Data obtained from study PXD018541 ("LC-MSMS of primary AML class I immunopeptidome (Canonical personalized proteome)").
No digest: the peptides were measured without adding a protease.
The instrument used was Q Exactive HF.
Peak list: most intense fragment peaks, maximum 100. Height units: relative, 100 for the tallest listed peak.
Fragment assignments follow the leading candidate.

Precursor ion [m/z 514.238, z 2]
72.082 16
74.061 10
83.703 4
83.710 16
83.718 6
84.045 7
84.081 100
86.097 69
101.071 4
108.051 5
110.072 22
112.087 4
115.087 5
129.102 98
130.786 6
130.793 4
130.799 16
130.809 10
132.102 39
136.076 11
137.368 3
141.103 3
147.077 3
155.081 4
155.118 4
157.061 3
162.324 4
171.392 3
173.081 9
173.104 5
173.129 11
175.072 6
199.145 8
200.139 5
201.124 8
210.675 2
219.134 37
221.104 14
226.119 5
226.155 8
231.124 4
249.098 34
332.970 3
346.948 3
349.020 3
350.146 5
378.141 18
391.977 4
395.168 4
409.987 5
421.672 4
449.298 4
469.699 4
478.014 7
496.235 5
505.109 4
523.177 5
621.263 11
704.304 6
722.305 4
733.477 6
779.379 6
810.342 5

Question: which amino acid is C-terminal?
Leucine or isoleucine, L/I.

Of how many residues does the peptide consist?
9 residues long.

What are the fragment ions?
imm. K-NH3 (84.081); imm. L/I (86.097); y1 (132.102); y2 (219.134); b2 (249.098); imm. H (110.072); b3 (378.141); a2 (221.104); b5 (621.263); imm. T (74.061); y2-H2O (201.124); a1 (84.045); y7 (779.379); b6-H2O (704.304); a3 (350.146); b6 (722.305); imm. Q (101.071)

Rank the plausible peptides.
1) (pyro)-QHEKDTSSL	99%

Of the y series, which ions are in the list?
y1, y2 and y7.

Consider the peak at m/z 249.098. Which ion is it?
It is b2 at m/z 249.098: the first 2 residues (QH), charge 1+.

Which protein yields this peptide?
RUN and FYVE domain-containing protein 1 (RUFY1, Q96T51), residues 566 to 574.